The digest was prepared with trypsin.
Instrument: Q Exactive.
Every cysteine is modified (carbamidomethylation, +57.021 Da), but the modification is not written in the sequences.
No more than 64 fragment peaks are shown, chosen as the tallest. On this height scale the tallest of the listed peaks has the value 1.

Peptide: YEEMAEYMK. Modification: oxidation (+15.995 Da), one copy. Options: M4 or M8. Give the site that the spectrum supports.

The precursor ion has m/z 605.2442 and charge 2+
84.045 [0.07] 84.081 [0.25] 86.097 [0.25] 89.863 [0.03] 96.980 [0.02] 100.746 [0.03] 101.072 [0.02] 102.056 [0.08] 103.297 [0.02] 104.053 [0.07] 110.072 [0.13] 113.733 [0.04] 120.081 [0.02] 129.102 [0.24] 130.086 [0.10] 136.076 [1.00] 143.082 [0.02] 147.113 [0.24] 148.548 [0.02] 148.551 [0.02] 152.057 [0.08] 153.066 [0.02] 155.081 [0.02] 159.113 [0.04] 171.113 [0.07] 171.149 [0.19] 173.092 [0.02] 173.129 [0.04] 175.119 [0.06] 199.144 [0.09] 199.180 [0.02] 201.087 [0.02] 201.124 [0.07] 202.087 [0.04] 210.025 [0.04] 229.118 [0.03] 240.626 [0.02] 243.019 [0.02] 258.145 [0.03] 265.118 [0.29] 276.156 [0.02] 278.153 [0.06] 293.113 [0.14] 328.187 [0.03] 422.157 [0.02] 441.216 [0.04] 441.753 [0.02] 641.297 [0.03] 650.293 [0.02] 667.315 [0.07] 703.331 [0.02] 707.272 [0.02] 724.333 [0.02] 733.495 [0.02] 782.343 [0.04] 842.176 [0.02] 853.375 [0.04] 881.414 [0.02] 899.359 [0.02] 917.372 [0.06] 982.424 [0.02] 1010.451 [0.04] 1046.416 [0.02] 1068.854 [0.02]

Localization to M4 is in line with y2 at 278.153, y3 at 441.216 and y5 at 641.297; localization to M8 is not. M4 is the site: YEEM[Oxidation]AEYMK.

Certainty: very high
Explained peaks:
84.045 Imm-E-H2O
84.081 Imm-K-NH3
102.056 Imm-E
104.053 Imm-M
129.102 y1-H2O
130.086 y1-NH3
136.076 Imm-Y
147.113 y1
173.092 internal AE-CO
201.087 internal AE
265.118 a2
278.153 y2
293.113 b2
422.157 b3
441.216 y3
641.297 y5
724.333 y6-CH4SO
853.375 y7-CH4SO
899.359 y7-H2O
917.372 y7
982.424 y8-CH4SO
1046.416 y8